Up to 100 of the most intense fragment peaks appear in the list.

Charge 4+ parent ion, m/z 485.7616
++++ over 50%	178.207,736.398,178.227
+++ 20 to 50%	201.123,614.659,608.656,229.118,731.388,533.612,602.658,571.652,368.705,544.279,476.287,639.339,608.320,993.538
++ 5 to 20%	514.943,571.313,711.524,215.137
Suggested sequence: VELHKNPEKEPYK[GG]SK
Certainty: 95%
Elemental formula: C86H138N24O27
Backbone bonds with an ion: 7 of 14
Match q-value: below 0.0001
From protein: KIF-binding protein (KIFBP, Q96EK5)
Position in protein: 22-36
Protein's organism: Homo sapiens
Stretches of unproven order: V1-E2, K5-E8, K9-E10, K13-K15
Assignments: 201.123: a2; 229.118: b2; 368.705: y5++; 476.287: y3; 533.612: y12+++; 571.313: y13+++; 571.652: y13+++ M+1; 639.339: y4; 731.388: y11++; 736.398: y5; 993.538: y7

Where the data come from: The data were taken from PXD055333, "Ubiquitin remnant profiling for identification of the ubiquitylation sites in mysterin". Species: Homo sapiens. The sample: strain: HEK293T; material: cells; genotype: mysterin RING finger and RZ finger mutant (H4014N/H4509A) overexpression; extract: K-ε-GG ubiquitin remnant peptide enrichment. The enzyme used for digestion was trypsin. Acquisition details: instrument Orbitrap Fusion Lumos, fragmentation HCD.